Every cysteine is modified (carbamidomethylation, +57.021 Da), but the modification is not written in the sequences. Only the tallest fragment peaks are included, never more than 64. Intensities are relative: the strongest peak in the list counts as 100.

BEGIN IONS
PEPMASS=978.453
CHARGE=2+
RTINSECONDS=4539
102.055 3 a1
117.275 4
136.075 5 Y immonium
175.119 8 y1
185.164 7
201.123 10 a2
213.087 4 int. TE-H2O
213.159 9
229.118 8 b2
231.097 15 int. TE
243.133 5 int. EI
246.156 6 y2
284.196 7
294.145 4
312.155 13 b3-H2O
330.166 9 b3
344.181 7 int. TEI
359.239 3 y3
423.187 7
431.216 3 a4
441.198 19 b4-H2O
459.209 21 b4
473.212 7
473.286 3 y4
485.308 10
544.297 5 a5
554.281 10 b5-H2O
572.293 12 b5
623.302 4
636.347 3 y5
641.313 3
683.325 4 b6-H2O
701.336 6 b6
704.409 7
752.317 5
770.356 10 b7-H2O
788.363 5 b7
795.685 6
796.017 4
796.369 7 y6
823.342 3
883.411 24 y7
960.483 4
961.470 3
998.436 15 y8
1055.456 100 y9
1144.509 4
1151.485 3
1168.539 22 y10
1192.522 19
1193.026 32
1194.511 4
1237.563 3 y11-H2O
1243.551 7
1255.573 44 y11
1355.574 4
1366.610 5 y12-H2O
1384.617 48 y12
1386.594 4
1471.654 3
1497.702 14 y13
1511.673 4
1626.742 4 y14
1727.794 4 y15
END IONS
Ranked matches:
1) EVTEIESIGDSCYNLAR [firm, 99%]
PTMs: only the fixed ones
Share of listed intensity explained: 73%
Backbone bonds with an ion: 15 of 16

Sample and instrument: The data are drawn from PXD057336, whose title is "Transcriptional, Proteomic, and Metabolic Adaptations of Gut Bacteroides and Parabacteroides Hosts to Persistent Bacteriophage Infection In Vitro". Enzyme: trypsin. Precursors were fragmented using HCD; instrument: Orbitrap Exploris 480.